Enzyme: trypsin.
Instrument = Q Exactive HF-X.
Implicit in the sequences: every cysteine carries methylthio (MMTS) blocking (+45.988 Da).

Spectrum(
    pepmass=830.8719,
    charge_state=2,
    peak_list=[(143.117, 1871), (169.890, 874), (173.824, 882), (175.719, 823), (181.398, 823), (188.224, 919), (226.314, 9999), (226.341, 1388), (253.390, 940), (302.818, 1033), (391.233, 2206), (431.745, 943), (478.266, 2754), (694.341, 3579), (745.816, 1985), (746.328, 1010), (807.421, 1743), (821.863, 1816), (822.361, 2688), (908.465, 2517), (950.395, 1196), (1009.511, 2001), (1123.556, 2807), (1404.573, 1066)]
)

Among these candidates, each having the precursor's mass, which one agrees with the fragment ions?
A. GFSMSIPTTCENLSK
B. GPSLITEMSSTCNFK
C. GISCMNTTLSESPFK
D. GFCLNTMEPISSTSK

Candidate C. Matched b and y ions: 0 for A, 0 for B, 8 for C and 0 for D.

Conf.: very strong
Peak assignments: [(391.23, "y(3)"), (478.27, "y(4)"), (694.34, "y(6)"), (807.42, "y(7)"), (908.47, "y(8)"), (1009.51, "y(9)"), (1123.56, "y(10)"), (745.82, "y(13)^2"), (143.12, "a(2)"), (821.86, "parent-18^2"), (822.36, "parent-17^2")]